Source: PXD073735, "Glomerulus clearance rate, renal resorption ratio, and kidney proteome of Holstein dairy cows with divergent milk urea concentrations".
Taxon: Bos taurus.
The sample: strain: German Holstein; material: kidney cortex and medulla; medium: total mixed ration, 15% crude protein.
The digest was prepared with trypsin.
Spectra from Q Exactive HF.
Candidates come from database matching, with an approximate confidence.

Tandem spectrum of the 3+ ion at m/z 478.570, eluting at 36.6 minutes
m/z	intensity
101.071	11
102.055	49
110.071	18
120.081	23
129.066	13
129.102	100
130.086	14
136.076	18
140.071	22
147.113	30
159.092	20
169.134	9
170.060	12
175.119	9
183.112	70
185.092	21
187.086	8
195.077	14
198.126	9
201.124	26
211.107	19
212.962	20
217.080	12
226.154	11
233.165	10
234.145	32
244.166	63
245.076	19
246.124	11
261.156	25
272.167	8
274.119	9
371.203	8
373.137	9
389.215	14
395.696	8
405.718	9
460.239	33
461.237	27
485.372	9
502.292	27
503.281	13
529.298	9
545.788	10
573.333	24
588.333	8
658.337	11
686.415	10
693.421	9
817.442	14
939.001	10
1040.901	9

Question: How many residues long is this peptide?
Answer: Residue count: 12.

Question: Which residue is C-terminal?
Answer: Lysine, K.

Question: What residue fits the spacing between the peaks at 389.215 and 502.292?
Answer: The interval measures 113.077 and matches leucine or isoleucine (L/I), residue mass 113.084.

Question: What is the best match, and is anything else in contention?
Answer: EVDEQM[Oxidation]LAIQNK
Certainty: 99%
Other candidates: n/a

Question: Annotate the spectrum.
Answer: 101.071 (Q immonium); 102.055 (a1); 129.102 (y1-18); 130.086 (y1-17); 147.113 (y1); 201.124 (a2); 211.107 (b2-18); 261.156 (y2); 371.203 (y3-18); 373.137 (DEQ internal); 389.215 (y3); 502.292 (y4); 545.788 (y9^2+); 573.333 (y5); 686.415 (y6)

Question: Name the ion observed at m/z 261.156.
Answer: What appears at m/z 261.156 is y2, namely the last 2 residues (NK), charge 1+.

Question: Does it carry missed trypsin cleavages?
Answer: Missed sites: 0.

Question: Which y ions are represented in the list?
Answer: y1, y2, y3, y4, y5, y6 and y9.